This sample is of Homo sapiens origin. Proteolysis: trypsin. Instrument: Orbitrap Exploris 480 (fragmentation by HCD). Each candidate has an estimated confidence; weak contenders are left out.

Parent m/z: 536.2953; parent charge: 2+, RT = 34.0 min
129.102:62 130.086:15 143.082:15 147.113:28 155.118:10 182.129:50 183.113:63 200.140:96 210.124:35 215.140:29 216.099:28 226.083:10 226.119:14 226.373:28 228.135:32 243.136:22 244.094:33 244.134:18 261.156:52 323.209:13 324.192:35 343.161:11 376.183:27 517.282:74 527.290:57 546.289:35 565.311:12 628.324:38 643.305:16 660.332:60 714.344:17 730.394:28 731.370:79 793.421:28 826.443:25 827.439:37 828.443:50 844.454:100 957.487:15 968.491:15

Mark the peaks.
y8 844.454 | a2 200.140 | y7 731.370 | y1-H2O 129.102 | y6 660.332 | parent-H2O^2 527.290 | y2 261.156 | y5 546.289 | b3-NH3 324.192 | b2-H2O 210.124 | b2 228.135 | y1 147.113 | b8-H2O 793.421 | y3 376.183 | y8-H2O 826.443 | y7-NH3 714.344 | y6-NH3 643.305 | y1-NH3 130.086 | b3-H2O 323.209 | b6-H2O 565.311 | internal LDN 343.161

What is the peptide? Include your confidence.
1) QVLANGLDNK - 99%